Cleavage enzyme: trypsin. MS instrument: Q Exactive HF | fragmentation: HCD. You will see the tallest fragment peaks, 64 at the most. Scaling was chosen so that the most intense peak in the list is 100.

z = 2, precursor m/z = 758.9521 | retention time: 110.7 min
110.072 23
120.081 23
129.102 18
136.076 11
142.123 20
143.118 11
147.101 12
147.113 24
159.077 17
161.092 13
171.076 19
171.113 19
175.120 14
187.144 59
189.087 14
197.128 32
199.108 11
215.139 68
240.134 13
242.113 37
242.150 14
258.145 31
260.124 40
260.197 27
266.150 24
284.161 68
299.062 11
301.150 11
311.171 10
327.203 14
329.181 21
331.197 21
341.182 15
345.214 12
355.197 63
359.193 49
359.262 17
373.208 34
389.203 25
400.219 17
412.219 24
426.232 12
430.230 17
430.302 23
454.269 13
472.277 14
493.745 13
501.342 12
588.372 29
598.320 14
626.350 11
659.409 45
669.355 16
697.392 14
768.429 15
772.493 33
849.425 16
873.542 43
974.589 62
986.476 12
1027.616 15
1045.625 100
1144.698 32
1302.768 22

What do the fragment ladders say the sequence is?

Precursor neutral mass is 1515.890 Da (m/z 758.9521, charge state 2+).

y series, read from the C-terminus, starting from water plus a proton (19.018):
y1 147.113: +128.095 = K
y2 260.197: +113.084 = L/I
y3 359.262: +99.065 = V
y4 430.302: +71.040 = A
y5 501.342: +71.040 = A
y6 588.372: +87.030 = S
y7 659.409: +71.037 = A
y8 772.493: +113.084 = L/I
y9 873.542: +101.049 = T
y10 974.589: +101.047 = T
y11 1045.625: +71.036 = A
y12 1144.698: +99.073 = V
y14 1302.768: +158.070 = a gap that could be A + S, or G + T
Last y ion to whole peptide (MH+): 214.13 = a gap that could be L/I + T

b series, N-terminal end first, starting from the mass of a proton (1.007):
b2 215.139: +214.132 = a gap that could be L/I + T
b4 373.208: +158.069 = a gap that could be A + S, or G + T
b5 472.277: +99.069 = V

That gives (214.132 Da)(158.069 Da)VATTLASAAVLK; these steps do not settle the rest. Read L as L or I.

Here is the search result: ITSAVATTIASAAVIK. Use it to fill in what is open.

The gap of 214.132 is IT, calculated 214.132.
The gap of 158.069 is SA, calculated 158.069.
The whole peptide comes to 1515.887 Da, against 1515.890 measured.

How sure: almost certain
Annotation: [(147.113, "y1"), (260.197, "y2"), (359.262, "y3"), (430.302, "y4"), (501.342, "y5"), (588.372, "y6"), (659.409, "y7"), (772.493, "y8"), (873.542, "y9"), (974.589, "y10"), (1045.625, "y11"), (1144.698, "y12"), (1302.768, "y14"), (215.139, "b2"), (373.208, "b4"), (472.277, "b5"), (129.102, "y1-H2O"), (1027.616, "y11-H2O"), (197.128, "b2-H2O"), (284.161, "b3-H2O"), (355.197, "b4-H2O"), (454.269, "b5-H2O"), (626.350, "b7-H2O"), (187.144, "a2"), (345.214, "a4"), (143.118, "AV-CO internal"), (159.077, "SA internal"), (161.092, "TS-CO internal"), (171.076, "TS-H2O internal"), (171.113, "AV internal"), (189.087, "TS internal"), (240.134, "SAV-H2O internal"), (242.113, "TSA-H2O internal"), (242.150, "AVA internal"), (258.145, "SAV internal"), (260.124, "TSA internal"), (301.150, "ASAA internal"), (329.181, "SAVA internal"), (359.193, "TSAV internal")]